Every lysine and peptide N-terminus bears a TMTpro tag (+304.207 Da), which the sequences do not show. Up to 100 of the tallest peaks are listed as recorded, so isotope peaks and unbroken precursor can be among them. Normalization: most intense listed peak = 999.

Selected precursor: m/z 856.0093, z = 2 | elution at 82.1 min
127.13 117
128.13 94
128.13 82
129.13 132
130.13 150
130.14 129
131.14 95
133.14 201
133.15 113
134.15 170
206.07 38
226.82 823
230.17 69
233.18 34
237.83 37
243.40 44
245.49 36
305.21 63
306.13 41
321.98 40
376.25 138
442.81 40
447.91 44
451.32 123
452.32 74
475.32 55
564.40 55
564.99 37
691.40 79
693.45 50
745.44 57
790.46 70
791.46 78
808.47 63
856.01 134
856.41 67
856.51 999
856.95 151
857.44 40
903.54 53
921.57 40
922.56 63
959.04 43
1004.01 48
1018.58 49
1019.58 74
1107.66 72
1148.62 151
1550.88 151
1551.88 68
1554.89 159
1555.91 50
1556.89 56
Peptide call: AVESVIDEIK [secure, 99%]
Formula: C64[13C]14H133N13[15N]4O24
Calculated monoisotopic mass: 1710.0060 Da
Mass error: -1.2 ppm
Share of listed intensity explained: 40%
Bonds covered: 9 of 9
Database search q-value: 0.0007
Species: Bdellovibrio bacteriovorus
Peak annotations: 133.14 tag reporter, 134.15 tag reporter, 130.13 tag reporter, 376.25 b1, 856.01 prec(2+), 129.13 tag reporter, 130.14 tag reporter, 451.32 y1, 127.13 tag reporter, 133.15 tag reporter, 131.14 tag reporter, 128.13 tag reporter, 128.13 tag reporter, 691.40 b4, 452.32 y1 M+1, 1107.66 y7, 790.46 b5, 305.21 tag ion, 808.47 y4, 564.40 y2, 475.32 b2, 903.54 b6, 693.45 y3, 1018.58 b7, 921.57 y5

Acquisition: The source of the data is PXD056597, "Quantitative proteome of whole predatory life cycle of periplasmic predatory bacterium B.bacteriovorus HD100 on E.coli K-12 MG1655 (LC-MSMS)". The sample was prepared from Bdellovibrio bacteriovorus HD100. Conditions of this sample: strain: HD100 and K-12 MG1655; material: cell pellet; genotype: wild type; medium: Ca/HEPES buffer. The protein sample was treated with trypsin for digestion. The instrument was Orbitrap Fusion Lumos.